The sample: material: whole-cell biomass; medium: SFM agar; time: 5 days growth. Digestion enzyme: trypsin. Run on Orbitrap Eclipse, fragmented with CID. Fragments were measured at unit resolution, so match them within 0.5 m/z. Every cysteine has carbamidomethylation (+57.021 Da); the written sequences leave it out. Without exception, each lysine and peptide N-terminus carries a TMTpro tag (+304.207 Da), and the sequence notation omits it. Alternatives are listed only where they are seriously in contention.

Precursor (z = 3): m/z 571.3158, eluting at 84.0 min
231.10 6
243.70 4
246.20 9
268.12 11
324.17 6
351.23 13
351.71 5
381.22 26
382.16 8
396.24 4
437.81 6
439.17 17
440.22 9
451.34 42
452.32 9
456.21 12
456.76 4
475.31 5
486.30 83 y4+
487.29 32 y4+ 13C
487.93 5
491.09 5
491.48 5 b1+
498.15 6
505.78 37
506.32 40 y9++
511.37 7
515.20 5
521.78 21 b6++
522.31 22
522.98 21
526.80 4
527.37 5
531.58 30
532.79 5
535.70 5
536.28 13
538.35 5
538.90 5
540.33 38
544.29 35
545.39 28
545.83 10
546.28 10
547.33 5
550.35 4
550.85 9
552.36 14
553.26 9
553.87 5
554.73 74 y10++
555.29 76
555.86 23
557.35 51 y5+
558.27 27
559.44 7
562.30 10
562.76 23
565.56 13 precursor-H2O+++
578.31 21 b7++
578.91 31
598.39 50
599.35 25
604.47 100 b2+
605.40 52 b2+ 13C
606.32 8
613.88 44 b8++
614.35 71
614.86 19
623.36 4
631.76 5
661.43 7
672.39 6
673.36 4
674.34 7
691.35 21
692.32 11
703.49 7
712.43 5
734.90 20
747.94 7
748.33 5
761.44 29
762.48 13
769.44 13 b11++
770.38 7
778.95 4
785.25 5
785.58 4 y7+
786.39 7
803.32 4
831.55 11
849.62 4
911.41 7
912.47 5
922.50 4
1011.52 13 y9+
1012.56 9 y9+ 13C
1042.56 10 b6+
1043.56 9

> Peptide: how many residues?
The peptide has 12 residues.

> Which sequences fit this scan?
#1 WLPPEDLAPVDR (near certain, 99%)

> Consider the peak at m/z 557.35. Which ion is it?
The ion at m/z 557.35 is y5+, corresponding to the last 5 residues (APVDR), charge 1+.